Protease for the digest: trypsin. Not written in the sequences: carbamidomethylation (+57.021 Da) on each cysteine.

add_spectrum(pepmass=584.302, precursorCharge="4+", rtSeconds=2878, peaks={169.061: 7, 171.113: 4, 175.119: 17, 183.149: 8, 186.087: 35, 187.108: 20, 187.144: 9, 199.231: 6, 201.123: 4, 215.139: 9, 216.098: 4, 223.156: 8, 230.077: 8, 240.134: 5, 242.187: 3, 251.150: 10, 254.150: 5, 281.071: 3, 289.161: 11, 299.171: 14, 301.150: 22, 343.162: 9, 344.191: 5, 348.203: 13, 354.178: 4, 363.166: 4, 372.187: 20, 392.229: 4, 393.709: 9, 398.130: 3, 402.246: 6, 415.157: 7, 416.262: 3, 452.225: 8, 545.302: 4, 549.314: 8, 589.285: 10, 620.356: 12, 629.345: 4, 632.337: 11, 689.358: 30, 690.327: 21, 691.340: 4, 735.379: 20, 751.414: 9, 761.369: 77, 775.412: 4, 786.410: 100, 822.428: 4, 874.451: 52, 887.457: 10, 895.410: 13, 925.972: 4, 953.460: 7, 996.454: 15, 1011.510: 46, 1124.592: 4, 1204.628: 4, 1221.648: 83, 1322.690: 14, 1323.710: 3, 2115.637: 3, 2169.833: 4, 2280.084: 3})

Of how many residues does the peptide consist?
Residues: 21.

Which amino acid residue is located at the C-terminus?
Residue: arginine (R).

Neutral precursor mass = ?
By the relation M = (m/z − 1.00728) × 4, M is 2333.179 Da.

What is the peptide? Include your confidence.
SVNAIGQNDLTPLHIATHYNR (confidence 99%)

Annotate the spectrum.
1221.648: y10, 761.369: y6, 874.451: y7, 1011.510: y8, 186.087: internal NA, 301.150: b3, 690.327: y5, 187.108: b2, 372.187: b4, 175.119: y1, 1322.690: y11, 299.171: internal NAI, 348.203: internal PLH, 289.161: y2, 251.150: internal LH, 589.285: y4, 215.139: internal LT, 187.144: internal LT-CO, 343.162: internal NDL, 452.225: y3, 230.077: internal ND, 223.156: internal LH-CO, 415.157: internal GQND, 344.191: a4, 171.113: internal IG, 1124.592: y9, 354.178: b4-H2O, 1204.628: y10-NH3

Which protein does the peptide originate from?
ANK_REP_REGION domain-containing protein (A0A5K4F8D2), residues 568 to 588 (other genes whose proteins hold it: 1).